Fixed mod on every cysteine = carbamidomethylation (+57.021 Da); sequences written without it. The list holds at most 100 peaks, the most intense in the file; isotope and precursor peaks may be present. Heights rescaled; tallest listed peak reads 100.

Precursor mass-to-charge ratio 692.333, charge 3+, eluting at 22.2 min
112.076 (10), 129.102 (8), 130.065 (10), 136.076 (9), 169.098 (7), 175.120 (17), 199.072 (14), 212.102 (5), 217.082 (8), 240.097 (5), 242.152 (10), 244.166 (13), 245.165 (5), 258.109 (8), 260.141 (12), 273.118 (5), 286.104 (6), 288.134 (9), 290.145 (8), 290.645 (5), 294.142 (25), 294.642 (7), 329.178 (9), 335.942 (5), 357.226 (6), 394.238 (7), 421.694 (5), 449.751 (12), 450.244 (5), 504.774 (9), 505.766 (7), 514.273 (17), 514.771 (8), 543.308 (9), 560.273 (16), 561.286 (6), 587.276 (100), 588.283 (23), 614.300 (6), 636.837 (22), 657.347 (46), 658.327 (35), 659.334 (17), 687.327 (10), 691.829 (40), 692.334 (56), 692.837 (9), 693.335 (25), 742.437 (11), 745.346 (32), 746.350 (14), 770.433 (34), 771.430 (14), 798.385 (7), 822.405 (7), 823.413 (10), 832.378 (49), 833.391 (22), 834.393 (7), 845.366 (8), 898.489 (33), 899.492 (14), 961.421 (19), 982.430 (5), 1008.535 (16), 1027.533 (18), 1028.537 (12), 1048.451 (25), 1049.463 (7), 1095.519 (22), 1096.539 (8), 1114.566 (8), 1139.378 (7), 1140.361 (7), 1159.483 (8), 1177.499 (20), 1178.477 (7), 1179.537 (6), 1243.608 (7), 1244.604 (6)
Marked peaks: 175.12 y1 +R; 290.15 y2 +D; 587.28 y5 +PAE; 294.14 y5^2+; 658.33 y6 +A; 745.35 y7 +S; 832.38 y8 +S; 961.42 y9 +E; 1048.45 y10 +S; 1177.50 y11 +E; 357.23 b3 +RVT; 543.31 b4 +W; 657.35 b5 +N; 329.18 b5^2+; 770.43 b6 +L; 898.49 b7 +Q; 449.75 b7^2+; 1027.53 b8 +E; 514.27 b8^2+; 1114.57 b9 +S; 1243.61 b10 +E; 273.12 y2-NH3; 1159.48 y11-H2O; 505.77 b8-NH3^2+; 1096.54 b9-H2O; 742.44 a6; 692.33 p^3+; 169.10 int AP; 199.07 int ES-H2O; 217.08 int ES; 240.10 int QE-H2O; 242.15 int LQ; 258.11 int QE; 260.14 int TW-CO; 288.13 int TW; 294.64 y5^2+ M+1; 514.77 b8^2+ M+1; 588.28 y5 M+1; 659.33 y6 M+1; 746.35 y7 M+1; 771.43 b6 M+1; 899.49 b7 M+1; 1028.54 b8 M+1; 1049.46 y10 M+1; 1244.60 b10 M+1
Best candidate: RVTWNLQESESSAPAEDR
Confidence in the match: 0.99
Mods: none
Matched intensity: 69%
Backbone bonds with an ion: 13 of 17
Species: Homo sapiens

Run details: The sample is from Homo sapiens. Sample details: material: cell lysate affinity pull-down. The digest was prepared with trypsin. Data were collected with HCD fragmentation on Q Exactive Plus.